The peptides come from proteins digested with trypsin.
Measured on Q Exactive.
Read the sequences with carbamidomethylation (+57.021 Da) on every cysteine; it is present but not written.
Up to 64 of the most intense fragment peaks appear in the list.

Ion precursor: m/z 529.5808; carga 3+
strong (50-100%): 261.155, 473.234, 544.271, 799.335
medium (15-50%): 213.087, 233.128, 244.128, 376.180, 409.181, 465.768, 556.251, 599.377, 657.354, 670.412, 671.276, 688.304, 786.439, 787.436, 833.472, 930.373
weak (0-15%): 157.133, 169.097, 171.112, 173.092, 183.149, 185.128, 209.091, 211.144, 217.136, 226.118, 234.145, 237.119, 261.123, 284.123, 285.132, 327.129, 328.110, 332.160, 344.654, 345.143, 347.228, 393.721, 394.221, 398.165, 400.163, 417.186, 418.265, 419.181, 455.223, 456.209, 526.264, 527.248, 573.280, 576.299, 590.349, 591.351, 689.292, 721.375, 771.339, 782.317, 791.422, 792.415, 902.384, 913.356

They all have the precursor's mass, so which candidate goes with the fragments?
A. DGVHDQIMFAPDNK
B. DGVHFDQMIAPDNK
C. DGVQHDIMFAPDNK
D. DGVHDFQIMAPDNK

Candidate B.

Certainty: 99%
Peaks accounted for: 157.133 = int. IA-CO; 169.097 = int. AP; 185.128 = int. IA; 213.087 = int. PD; 237.119 = y4 2+; 244.128 = a3; 261.155 = y2; 284.123 = int. APD; 285.132 = int. HF; 327.129 = int. PDN; 376.180 = y3; 398.165 = int. APDN; 400.163 = int. HFD; 409.181 = b4; 455.223 = y4-H2O; 456.209 = y4-NH3; 473.234 = y4; 526.264 = y5-H2O; 527.248 = y5-NH3; 544.271 = y5; 556.251 = b5; 657.354 = y6; 671.276 = b6; 771.339 = a7; 799.335 = b7; 902.384 = a8; 913.356 = b8-NH3; 930.373 = b8
Probable co-eluting peptide: GAPYAPLLEK [z=2] - 226.118 = b3; 599.377 = y5; 670.412 = y6; 833.472 = y7